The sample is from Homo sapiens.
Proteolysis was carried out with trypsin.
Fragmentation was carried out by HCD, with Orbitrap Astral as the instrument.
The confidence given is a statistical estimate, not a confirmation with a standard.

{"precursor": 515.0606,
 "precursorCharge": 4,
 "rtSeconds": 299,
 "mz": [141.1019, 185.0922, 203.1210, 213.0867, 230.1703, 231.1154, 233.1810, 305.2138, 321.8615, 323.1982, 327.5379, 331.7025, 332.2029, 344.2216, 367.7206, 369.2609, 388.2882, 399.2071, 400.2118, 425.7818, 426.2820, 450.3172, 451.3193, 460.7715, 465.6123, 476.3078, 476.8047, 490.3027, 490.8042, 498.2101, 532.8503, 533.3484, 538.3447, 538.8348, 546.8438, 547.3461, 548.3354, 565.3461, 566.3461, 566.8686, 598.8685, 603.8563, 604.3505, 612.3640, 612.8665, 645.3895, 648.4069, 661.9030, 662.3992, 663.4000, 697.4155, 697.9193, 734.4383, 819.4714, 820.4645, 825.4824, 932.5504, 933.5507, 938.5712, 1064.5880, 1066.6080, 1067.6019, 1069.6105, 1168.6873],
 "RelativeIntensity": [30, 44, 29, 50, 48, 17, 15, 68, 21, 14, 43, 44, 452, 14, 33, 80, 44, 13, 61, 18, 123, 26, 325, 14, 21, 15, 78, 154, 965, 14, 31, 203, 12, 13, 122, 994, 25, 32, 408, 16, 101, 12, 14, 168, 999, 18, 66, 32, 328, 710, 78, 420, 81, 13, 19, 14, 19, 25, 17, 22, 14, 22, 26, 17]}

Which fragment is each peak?
y1 +K(tmtpro) (451.3193); y2 +D (566.3461); y3 +P (663.4000); y3++ (332.2029); y4 +A (734.4383); y4++ (367.7206); b1++ +(tmtpro)-K(tmtpro) (369.2609); b2++ +N (426.2820); b3++ +E (490.8042); b4++ +I (547.3461); b5++ +M (612.8665); b6++ +V (662.3992); b7++ +A (697.9193); y2-H2O (548.3354); y3-H2O (645.3895); y3-H2O++ (323.1982); b4-H2O++ (538.3447); b4-NH3++ (538.8348); b5-H2O++ (603.8563); b5-NH3++ (604.3505); int. PD-CO (185.0922); int. MV-CO (203.1210); int. PD (213.0867); int. MV (231.1154); int. MVAP (399.2071); intact tag (305.2138)

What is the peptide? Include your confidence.
(tmtpro)-K(tmtpro)NEIMVAPDK(tmtpro)
Probability correct: 99%

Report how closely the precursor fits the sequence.
The calculated m/z equals 515.0616; accordingly, the error equals -1.9 ppm.

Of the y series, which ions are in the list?
y1, y2, y3 and y4.

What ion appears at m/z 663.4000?
The annotation at m/z 663.4000 is y3, which stands for the last 3 residues (PDK), charge 1+.